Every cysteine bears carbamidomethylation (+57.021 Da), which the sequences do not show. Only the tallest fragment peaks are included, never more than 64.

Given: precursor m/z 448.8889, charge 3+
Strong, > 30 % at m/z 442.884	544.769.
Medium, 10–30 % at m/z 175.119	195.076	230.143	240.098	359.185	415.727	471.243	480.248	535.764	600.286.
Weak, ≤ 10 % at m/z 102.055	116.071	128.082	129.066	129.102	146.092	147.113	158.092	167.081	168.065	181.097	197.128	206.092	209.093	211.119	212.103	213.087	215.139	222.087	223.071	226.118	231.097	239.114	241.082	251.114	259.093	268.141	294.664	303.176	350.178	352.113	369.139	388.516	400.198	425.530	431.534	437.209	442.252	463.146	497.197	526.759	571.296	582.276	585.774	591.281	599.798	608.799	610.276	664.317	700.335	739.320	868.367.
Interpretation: QQEELEEQRR
Probability: 0.99
Modifications: none; Elemental formula: C53H89N19O22; Theoretical neutral mass: 1343.6430 Da; Precursor mass error: +1.4 ppm; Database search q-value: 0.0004; Neutral mass: 1343.645 Da
Peak assignments: 102.055 = imm E, 158.092 = y1-NH3, 175.119 = y1, 230.143 = y3^2, 231.097 = internal-EE-CO, 239.114 = b2-H2O, 240.098 = b2-NH3, 241.082 = internal-EE-H2O, 259.093 = internal-EE, 294.664 = y4^2, 350.178 = y5-H2O^2, 359.185 = y5^2, 369.139 = b3-NH3, 415.727 = y6^2, 442.252 = y3-NH3, 442.884 = precursor-H2O^3, 471.243 = y7-H2O^2, 480.248 = y7^2, 497.197 = b4-H2O, 535.764 = y8-H2O^2, 544.769 = y8^2, 571.296 = y4-NH3, 585.774 = b9^2, 599.798 = y9-H2O^2, 600.286 = y9-NH3^2, 608.799 = y9^2, 700.335 = y5-NH3, 739.320 = b6-H2O, 868.367 = b7-H2O

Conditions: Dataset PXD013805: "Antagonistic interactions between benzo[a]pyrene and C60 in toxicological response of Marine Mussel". The sample was obtained from Mytilus galloprovincialis. Marine mussels were exposed for 3 days to benzo[a]pyrene, fullerene (nC60) or mixtures of benzo[a]pyrene with 1 mg/L nC60, against a DMSO vehicle control, to study the interaction of the two contaminants. Label-free shotgun proteomics of digestive gland tissue (3 pooled mussels per replicate) was used alongside DNA damage biomarkers and chemical uptake measurements. Peptides were produced with trypsin as the protease. The data come from LTQ Orbitrap Velos.